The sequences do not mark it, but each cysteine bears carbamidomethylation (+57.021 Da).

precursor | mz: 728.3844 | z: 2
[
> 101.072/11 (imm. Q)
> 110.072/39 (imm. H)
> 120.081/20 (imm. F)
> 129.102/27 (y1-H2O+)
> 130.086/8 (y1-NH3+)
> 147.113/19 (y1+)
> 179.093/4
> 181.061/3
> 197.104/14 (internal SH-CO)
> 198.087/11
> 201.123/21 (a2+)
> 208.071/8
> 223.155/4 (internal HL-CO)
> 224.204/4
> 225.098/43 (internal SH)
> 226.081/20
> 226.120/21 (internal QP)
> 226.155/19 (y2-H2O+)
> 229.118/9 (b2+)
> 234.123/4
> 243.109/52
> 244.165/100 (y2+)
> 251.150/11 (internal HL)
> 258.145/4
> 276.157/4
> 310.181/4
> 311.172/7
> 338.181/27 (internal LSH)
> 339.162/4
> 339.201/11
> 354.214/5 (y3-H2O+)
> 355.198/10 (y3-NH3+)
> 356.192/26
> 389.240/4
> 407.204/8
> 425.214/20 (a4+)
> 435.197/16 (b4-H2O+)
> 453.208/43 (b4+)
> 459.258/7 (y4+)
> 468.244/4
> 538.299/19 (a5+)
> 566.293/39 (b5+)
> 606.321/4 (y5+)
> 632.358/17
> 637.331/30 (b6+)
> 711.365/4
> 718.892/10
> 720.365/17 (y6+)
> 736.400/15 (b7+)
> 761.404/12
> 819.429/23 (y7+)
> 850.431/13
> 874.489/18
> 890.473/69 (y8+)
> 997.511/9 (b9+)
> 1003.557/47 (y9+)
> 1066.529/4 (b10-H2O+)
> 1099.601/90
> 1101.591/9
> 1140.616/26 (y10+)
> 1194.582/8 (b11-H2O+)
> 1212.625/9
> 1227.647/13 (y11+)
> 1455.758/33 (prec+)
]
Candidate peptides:
1) DLSHLAVNFSQPK [almost certain, 99%]
Modifications: none
Chemical formula: C65H102N18O20
Calculated monoisotopic mass: 1454.7518 Da
Share of listed intensity explained: 70%
Bonds covered: 10 of 12
Species: Verticillium dahliae
Order taken from the database: D1-L2, S10-Q11

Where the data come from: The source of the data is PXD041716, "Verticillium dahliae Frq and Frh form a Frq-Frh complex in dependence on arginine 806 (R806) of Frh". The sample derives from Verticillium dahliae JR2. For digestion, trypsin was used. The peptides were measured on Q Exactive HF. Charge deconvolution was applied to those fragments whose charge was readable.